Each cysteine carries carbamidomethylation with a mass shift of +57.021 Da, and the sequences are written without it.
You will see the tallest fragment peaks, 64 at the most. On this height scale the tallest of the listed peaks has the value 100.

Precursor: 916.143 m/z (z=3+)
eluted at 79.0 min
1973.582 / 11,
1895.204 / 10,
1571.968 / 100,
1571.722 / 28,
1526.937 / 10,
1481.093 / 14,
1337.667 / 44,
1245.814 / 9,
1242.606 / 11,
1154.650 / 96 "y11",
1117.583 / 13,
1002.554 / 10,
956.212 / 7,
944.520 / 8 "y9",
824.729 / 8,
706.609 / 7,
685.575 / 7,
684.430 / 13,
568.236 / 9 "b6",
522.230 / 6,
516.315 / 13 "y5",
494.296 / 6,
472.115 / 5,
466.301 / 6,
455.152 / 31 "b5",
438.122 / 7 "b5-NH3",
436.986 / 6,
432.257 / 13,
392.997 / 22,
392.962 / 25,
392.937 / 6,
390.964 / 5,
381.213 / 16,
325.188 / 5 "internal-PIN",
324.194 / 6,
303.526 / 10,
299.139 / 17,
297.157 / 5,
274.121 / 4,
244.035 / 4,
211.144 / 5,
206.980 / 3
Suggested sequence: [-17.0265]-QGNDGLDGLGNLGPSTLPINSNLGLAQK
Probability correct: 60%
Observed mass: 2745.407 Da

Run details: Biological source: Schistosoma mansoni. Conditions of this sample: material: esophageal fragment; time: adult, 45 days after mouse infection. Protein digestion was performed with trypsin.